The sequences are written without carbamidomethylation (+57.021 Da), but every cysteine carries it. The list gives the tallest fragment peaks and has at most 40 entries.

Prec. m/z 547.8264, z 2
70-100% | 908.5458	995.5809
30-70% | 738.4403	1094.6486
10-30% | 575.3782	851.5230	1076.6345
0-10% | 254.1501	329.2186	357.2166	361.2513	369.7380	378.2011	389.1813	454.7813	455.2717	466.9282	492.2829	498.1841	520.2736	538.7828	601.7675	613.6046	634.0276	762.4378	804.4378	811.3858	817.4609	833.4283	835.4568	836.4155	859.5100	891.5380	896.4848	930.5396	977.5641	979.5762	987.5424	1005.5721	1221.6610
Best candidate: VSGLYK(+86.04)TLK (good, 90%)
Mods: hydroxyisobutyrylation on K6; Chemical formula: C51H87N11O15; Monoisotopic mass: 1093.6383 Da; Explained intensity: 84%; From protein: Dimethylglycine dehydrogenase, mitochondrial (Dmgdh, Q9DBT9); Position in protein: 464-472; Observed mass: 1093.638 Da; Stretches of unproven order: L8-K9
What each peak is: 361.2513 (y3 +TLK), 575.3782 (y4 +K(+86.04)), 738.4403 (y5 +Y), 851.5230 (y6 +L), 908.5458 (y7 +G), 454.7813 (y7++), 995.5809 (y8 +S), 357.2166 (b4), 520.2736 (b5 +Y), 835.4568 (b7 +K(+86.04)T), 977.5641 (y8-H2O), 930.5396 (b8-H2O), 329.2186 (a4), 492.2829 (a5), 1094.6486 (precursor), 378.2011 (YK(+86.04) internal)

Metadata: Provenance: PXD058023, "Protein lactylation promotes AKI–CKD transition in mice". organism=Mus musculus. Sample conditions: material: kidney. Peptides were generated by digestion with trypsin. The measurements were made on timsTOF Pro. Processing: isotope clusters collapsed and converted to charge 1; other peaks left as measured.